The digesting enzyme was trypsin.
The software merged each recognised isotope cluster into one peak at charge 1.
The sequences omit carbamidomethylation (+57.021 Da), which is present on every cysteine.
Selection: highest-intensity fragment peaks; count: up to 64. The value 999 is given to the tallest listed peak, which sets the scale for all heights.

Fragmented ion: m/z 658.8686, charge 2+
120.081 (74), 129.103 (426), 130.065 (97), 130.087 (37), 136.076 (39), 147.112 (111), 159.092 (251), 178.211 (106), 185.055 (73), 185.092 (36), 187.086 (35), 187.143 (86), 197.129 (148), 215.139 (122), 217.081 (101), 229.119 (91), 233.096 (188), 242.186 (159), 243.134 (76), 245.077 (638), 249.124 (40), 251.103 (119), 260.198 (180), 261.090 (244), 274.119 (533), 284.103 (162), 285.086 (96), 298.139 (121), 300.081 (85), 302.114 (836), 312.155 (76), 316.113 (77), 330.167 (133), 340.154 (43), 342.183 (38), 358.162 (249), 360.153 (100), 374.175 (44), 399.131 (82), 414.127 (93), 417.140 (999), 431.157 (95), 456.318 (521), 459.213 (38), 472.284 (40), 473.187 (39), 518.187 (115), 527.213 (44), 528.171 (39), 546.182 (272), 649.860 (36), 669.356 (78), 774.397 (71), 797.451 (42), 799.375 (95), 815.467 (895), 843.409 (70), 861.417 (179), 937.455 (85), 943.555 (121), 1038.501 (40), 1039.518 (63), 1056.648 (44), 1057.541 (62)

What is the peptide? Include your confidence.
{"EMLKPFDPVLK": 0.99}

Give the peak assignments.
ion	m/z
Imm-F	120.081
y1-H2O	129.103
y1-NH3	130.087
y1	147.112
a2	233.096
y2-H2O	242.186
y2	260.198
b2	261.090
int(DPV)	312.155
int(PFD)	360.153
b3	374.175
y4	456.318
y8++	472.284
parent-H2O++	649.860
int(PFDPVL)	669.356
y7-H2O	797.451
y7	815.467
b7-H2O	843.409
b7	861.417
y8	943.555
b9-H2O	1039.518
y9	1056.648
b9	1057.541